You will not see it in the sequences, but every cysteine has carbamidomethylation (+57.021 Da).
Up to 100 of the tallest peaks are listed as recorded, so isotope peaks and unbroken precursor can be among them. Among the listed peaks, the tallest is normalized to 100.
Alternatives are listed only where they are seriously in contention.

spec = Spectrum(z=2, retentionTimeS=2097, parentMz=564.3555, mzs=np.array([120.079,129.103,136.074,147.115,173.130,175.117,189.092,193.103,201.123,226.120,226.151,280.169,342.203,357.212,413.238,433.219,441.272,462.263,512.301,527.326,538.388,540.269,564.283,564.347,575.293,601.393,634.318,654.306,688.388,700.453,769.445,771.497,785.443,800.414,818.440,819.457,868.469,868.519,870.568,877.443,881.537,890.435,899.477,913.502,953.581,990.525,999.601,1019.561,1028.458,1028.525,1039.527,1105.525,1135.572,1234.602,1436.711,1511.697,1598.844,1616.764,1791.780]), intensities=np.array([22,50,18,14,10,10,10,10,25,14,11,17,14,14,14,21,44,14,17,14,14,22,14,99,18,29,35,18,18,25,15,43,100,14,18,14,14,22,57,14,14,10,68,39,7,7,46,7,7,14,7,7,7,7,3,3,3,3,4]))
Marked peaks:
147.115  y1
601.393  y5
700.453  y6
771.497  y7
870.568  y8
999.601  y9
357.212  b3
527.326  b5
769.445  b7
868.519  b8
129.103  y1-H2O
342.203  int(VLE)
413.238  int(AVLE)
441.272  int(VLEV)
Candidates:
- KEVAVLEVIK (99%)
Modified residues: none
Molecular formula: C52H94N12O15
Calculated mass: 1126.6962 Da
Matched intensity: 32%
Cleavages seen: 8 of 9
Measured neutral mass: 1126.696 Da
Stretches of unproven order: L6-E7

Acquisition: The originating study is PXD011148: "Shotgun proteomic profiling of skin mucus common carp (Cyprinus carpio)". Sample organism: Cyprinus carpio. Recorded for this sample: material: skin mucus; treatment: Ichthyophthirius multifiliis exposure by cohabitation; time: 9 days post-exposure; group: exposed 9 days. Proteolysis was carried out with trypsin. Mass spectrometer: TripleTOF 5600.